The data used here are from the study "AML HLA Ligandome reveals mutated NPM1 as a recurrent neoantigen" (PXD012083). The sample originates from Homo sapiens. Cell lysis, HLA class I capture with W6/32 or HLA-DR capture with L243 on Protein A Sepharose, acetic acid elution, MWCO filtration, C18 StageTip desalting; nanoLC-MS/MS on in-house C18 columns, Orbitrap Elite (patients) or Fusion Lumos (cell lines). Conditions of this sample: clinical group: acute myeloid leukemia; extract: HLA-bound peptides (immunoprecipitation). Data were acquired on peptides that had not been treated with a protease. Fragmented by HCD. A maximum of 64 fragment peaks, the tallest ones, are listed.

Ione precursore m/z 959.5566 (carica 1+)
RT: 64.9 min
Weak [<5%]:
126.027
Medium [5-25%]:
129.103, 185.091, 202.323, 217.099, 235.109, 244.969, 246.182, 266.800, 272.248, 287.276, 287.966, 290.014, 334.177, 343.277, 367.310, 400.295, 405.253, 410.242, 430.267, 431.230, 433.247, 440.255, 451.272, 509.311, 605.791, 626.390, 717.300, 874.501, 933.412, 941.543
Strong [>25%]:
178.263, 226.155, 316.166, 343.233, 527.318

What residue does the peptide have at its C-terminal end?
It is valine (V).

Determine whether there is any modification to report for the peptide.
The answer is no.

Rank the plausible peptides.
{"FSVVPSPKV": "99%"}

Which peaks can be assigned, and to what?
{"int PS": 185.091, "int PK": 226.155, "b2": 235.109, "y2": 246.182, "b3": 334.177, "y3": 343.233, "a4": 405.253, "int PSPK": 410.242, "y4": 430.267, "b4": 433.247, "y5-18": 509.311, "y5": 527.318, "y6": 626.390, "precursor-18": 941.543}